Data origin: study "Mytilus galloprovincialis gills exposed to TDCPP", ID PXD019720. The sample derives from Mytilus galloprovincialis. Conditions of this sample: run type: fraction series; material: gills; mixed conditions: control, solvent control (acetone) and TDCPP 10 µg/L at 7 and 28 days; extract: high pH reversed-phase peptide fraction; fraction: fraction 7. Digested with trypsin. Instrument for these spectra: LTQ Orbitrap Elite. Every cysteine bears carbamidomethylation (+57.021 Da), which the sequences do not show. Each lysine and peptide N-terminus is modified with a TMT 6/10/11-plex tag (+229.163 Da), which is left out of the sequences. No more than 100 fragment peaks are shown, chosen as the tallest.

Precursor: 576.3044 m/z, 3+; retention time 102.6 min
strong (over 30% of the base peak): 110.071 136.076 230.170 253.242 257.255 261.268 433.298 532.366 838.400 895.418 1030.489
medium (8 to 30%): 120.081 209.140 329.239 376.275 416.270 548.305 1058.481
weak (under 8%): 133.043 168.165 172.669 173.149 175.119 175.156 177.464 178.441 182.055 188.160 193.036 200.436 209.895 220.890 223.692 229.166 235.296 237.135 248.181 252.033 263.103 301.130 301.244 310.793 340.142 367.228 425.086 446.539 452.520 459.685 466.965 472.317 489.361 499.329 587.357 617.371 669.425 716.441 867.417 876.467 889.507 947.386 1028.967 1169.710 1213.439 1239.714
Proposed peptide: VSCFDGYHVGK (confidence 0.99)
Modifications: only the fixed ones
Molecular formula: C72[13C]8H121N17[15N]2O21S
Error: -0.0 ppm
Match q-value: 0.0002
Protein's organism: Mytilus galloprovincialis
Observed mass: 1725.891 Da
Order not fixed by the main ion series: C3-D5
Matched peaks: 110.071 is imm H; 120.081 is imm F; 133.043 is imm C(cam); 136.076 is imm Y; 209.140 is internal HV-28; 230.170 is whole tag; 237.135 is internal HV; 263.103 is internal FD; 301.130 is internal YH; 301.244 is a1; 329.239 is b1; 376.275 is y1; 416.270 is b2; 433.298 is y2; 532.366 is y3; 548.305 is a3; 669.425 is y4; 838.400 is b5; 867.417 is a6; 889.507 is y6; 895.418 is b6; 1030.489 is a7; 1058.481 is b7